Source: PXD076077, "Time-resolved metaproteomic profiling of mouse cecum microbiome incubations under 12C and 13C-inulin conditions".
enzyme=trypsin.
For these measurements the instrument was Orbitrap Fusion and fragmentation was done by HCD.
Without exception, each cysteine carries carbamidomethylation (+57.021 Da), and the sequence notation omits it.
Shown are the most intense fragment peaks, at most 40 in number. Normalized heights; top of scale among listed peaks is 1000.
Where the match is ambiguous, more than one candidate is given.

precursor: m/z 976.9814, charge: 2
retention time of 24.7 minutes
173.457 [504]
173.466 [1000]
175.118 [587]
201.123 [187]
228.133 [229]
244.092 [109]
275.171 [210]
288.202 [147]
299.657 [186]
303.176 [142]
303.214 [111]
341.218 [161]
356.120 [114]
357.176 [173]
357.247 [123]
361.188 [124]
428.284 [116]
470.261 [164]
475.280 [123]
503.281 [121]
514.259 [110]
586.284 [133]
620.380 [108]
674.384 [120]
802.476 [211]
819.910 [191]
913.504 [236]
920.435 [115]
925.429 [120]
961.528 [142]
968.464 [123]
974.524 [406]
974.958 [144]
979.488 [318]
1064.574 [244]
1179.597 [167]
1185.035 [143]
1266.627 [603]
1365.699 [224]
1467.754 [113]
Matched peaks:
- y1 +R, 175.12
- y2 +K, 303.21
- y5 +EEI, 674.38
- y6 +K, 802.48
- y8 +FD, 1064.57
- y9 +D, 1179.60
- y10 +S, 1266.63
- y11 +V, 1365.70
- y16 2+, 920.44
- b2 +IS, 201.12
- precursor-NH3 2+, 968.46
Proposed peptides: {"ISDGNTVSDFDKEEIKR": 0.99}
Calculated monoisotopic mass: 1951.9487 Da
Precursor error: -0.2 ppm
Share of listed intensity explained: 31%
Cleavages seen: 10 of 16
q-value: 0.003
Order not shown by the fragments: D3-T6, F10-D11, E13-I15